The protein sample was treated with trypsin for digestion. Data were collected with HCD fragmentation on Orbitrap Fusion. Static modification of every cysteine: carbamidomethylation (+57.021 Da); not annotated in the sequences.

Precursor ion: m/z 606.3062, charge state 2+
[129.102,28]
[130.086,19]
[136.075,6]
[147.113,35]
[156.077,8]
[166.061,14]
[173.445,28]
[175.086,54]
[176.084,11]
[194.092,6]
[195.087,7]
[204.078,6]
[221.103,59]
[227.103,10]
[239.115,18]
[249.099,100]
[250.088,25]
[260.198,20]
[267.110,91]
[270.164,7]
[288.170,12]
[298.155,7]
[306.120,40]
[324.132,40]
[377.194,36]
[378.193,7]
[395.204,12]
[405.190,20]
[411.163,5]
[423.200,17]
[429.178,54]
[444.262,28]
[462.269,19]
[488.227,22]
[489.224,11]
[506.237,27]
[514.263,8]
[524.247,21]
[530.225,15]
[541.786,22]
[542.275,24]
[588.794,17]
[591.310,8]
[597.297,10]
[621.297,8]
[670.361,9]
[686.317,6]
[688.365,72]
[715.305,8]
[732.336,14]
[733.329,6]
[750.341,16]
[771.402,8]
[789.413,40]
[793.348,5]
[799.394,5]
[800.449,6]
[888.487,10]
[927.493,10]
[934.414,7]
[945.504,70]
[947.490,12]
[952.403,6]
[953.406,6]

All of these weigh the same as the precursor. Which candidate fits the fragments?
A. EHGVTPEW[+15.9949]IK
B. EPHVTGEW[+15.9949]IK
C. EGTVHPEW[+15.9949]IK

A
Totals of matched b and y ions: 17 for A, 9 for B and 10 for C.

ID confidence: high
Ions assigned: y1-H2O (129.102) | y1-NH3 (130.086) | y1 (147.113) | int(HG) (195.087) | int(PE) (227.103) | a2 (239.115) | b2-H2O (249.099) | y2 (260.198) | b2 (267.110) | b3-H2O (306.120) | b3 (324.132) | y6++ (395.204) | b4-H2O (405.190) | int(PEW[+15.9949]-H2O) (411.163) | b4 (423.200) | int(PEW[+15.9949]) (429.178) | y3-H2O (444.262) | y3 (462.269) | b5-H2O (506.237) | b5 (524.247) | int(TPEW[+15.9949]) (530.225) | y9++ (541.786) | y4 (591.310) | parent-H2O++ (597.297) | b6 (621.297) | y5-H2O (670.361) | y5 (688.365) | b7-H2O (732.336) | b7 (750.341) | y6-H2O (771.402) | y6 (789.413) | y7 (888.487) | y8-H2O (927.493) | b8-H2O (934.414) | y8 (945.504) | b8 (952.403) | b8 M+1 (953.406)